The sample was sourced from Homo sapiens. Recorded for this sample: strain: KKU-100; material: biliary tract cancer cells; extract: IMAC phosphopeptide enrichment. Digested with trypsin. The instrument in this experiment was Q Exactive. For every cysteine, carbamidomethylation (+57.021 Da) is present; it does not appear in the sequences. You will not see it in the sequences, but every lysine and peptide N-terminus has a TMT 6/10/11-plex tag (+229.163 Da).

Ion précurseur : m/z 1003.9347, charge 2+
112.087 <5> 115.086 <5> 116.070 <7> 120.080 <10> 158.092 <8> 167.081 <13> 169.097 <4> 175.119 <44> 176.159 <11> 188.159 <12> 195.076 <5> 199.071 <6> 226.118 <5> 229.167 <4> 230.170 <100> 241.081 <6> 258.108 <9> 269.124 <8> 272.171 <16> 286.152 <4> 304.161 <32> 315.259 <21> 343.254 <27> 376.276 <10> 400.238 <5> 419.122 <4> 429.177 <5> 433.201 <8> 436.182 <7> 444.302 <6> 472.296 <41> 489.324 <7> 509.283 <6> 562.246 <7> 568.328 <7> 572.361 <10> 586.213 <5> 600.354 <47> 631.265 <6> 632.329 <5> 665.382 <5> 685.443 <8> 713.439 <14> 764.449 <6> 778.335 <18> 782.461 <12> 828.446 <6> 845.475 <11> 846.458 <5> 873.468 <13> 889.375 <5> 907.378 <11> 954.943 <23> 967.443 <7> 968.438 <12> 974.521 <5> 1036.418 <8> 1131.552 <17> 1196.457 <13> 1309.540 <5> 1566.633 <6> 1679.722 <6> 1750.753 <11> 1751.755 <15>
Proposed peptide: LEQLCEEFS[Phospho]EEER (almost certain, 99%)
Error: +0.3 ppm | Matched intensity: 68% | Bond coverage: 10 of 12 | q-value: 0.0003
Annotated peaks: cleaved tag (230.17); b3 (600.35); y1 (175.12); b2 (472.30); y2 (304.16); b1 (343.25); parent-H3PO4^2 (954.94); a1 (315.26); y6-H3PO4 (778.34); b7 (1131.55); b4 (713.44); y9-H3PO4 (1196.46); b5 (873.47); y7-H3PO4 (907.38); a5 (845.48); a3 (572.36); immonium F (120.08); EQ internal (258.11); y1-NH3 (158.09); y3 (433.20); y8-H3PO4 (1036.42); a4 (685.44); y4 (562.25); y12-H3PO4 (1566.63); y5-H3PO4 (631.27); a2 (444.30); y10-H3PO4 (1309.54); immonium R-NH3 (112.09); y2-H2O (286.15); CEE internal (419.12)